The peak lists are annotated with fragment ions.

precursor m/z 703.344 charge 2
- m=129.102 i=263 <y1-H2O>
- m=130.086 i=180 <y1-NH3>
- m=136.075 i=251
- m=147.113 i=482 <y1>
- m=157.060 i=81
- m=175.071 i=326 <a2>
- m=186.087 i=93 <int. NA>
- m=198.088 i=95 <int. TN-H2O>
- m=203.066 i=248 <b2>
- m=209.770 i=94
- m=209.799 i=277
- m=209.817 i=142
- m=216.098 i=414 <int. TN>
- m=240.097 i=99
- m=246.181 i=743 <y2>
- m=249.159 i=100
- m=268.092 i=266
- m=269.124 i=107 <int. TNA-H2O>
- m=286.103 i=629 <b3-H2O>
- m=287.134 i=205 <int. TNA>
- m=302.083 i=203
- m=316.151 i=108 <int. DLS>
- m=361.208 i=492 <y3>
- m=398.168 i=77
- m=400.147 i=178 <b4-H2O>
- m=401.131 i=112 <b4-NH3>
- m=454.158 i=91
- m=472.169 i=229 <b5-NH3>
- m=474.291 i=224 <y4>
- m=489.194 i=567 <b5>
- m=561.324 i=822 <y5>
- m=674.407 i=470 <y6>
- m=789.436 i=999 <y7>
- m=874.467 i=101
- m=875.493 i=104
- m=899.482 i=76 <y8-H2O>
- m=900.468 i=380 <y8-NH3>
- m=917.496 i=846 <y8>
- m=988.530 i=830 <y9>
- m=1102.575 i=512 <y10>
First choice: DSTNAQDLSLDVK, probability 0.99
Matched intensity: 85%
Bonds covered: 11 of 12
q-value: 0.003
Taxon: Liquorilactobacillus hordei
Order not shown by the fragments: D1-S2

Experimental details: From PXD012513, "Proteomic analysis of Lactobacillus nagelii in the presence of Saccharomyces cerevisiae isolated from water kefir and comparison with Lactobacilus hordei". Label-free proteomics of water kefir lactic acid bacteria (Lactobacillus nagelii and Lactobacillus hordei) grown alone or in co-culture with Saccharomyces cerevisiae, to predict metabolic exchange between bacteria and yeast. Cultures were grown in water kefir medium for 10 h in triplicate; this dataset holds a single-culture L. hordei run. Experimental condition: organism: Liquorilactobacillus hordei; strain: TMW 1.1822; material: whole culture cells; treatment: none (single culture); time: 10 hour; medium: water kefir medium. Protease used: trypsin. Measured on Q Exactive HF (HCD).